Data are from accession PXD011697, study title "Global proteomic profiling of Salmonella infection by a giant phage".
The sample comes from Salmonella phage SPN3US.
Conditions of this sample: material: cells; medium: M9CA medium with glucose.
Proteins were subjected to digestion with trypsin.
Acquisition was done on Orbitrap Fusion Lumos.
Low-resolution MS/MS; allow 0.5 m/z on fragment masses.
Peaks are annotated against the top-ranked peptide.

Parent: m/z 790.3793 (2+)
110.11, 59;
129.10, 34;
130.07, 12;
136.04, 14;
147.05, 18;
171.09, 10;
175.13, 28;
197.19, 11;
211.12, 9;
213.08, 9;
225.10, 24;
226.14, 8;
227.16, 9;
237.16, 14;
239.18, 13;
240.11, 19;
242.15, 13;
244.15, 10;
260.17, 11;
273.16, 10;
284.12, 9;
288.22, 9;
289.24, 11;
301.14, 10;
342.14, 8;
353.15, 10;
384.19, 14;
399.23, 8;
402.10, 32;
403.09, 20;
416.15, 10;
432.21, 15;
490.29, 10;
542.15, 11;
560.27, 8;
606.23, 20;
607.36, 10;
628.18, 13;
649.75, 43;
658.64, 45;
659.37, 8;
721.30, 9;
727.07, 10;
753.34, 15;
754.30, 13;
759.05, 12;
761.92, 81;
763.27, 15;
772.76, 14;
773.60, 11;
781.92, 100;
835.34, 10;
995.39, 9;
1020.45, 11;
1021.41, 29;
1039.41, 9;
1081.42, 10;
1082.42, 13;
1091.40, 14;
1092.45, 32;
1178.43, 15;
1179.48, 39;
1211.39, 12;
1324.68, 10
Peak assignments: 175.13 is y1+; 289.24 is y2+; 606.23 is y5+; 721.30 is y6+; 1020.45 is y9+; 1091.40 is y10+; 1178.43 is y11+; 658.64 is y12++; 402.10 is b3+; 560.27 is b5+; 384.19 is b3-H2O+; 542.15 is b5-H2O+; 237.16 is a2+; 110.11 is Imm-H; 136.04 is Imm-Y; 607.36 is y5+ M+1
Match: TYHSAGEIDVAFNR - 0.99
Modified residues: none
Chemical formula: C69H102N20O23
Intensity explained: 27%
Bonds covered: 8 of 13
Species: Salmonella phage
Order taken from the database: T1-Y2, G6-I8, V10-F12